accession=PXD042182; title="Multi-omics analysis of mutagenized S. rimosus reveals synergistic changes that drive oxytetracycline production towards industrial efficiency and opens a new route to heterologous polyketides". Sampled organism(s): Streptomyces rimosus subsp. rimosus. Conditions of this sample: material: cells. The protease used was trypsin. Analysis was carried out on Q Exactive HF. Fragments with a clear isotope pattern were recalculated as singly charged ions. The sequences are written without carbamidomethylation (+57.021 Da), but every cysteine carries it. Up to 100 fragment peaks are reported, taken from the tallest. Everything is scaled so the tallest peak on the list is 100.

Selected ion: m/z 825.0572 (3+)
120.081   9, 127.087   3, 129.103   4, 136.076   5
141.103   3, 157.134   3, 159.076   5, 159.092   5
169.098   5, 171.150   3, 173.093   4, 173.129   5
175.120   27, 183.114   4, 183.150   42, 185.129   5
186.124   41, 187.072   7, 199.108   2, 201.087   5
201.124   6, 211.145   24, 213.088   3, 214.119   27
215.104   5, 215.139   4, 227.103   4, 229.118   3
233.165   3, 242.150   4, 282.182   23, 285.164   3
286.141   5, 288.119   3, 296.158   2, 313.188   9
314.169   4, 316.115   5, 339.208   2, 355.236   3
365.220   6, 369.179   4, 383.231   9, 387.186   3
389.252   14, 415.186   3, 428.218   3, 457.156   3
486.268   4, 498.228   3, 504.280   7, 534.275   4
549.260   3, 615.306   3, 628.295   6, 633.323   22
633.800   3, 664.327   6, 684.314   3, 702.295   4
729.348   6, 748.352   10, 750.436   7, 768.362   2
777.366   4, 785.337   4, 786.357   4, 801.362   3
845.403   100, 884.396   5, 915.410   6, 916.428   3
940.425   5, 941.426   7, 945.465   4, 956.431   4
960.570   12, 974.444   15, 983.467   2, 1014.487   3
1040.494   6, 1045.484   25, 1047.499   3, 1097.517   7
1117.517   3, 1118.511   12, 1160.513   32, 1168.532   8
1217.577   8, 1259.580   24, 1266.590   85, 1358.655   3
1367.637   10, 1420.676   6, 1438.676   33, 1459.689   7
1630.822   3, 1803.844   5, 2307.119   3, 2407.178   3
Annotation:
- y1 +R, 175.120
- y3 +TL, 389.252
- y4 +D, 504.280
- y5 +E, 633.323
- y6 +D, 748.352
- y7 +P, 845.403
- y8 +E, 974.444
- y9 +A, 1045.484
- y10 +D, 1160.513
- y11 +V, 1259.580
- y12 +V, 1358.655
- y13 +T, 1459.689
- b2 +NV, 214.119
- b3 +V, 313.188
- b4 +D, 428.218
- b6 +EA, 628.295
- b7 +T, 729.348
- b9 +GE, 915.410
- b10 +V, 1014.487
- y4-H2O, 486.268
- y5-H2O, 615.306
- y8-H2O, 956.431
- b8-H2O, 768.362
- b11-H2O, 1097.517
- a2, 186.124
- internal-TG, 159.076
- internal-AT, 173.093
- internal-VT-CO, 173.129
- internal-VT-H2O, 183.114
- internal-GE, 187.072
- internal-EP-CO, 199.108
- internal-EA, 201.087
- internal-VT, 201.124
- internal-PD, 213.088
- internal-VD, 215.104
- internal-TL, 215.139
- internal-EP, 227.103
- internal-EV, 229.118
- internal-GEV, 286.141
- internal-TGE, 288.119
- internal-DEA, 316.115
- internal-TGEV, 387.186
- internal-VDEA, 415.186
- internal-PDED, 457.156
Leading candidate: NVVDEATGEVTVVDAEPDEDTLR [99%]
Modified residues: none; Calculated mass: 2472.1504 Da; Error: -0.2 ppm; Bond coverage: 18 of 22; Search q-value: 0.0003; From protein: Leucine--tRNA ligase (leuS, A0ABY3Z6D1); Organism: Streptomyces rimosus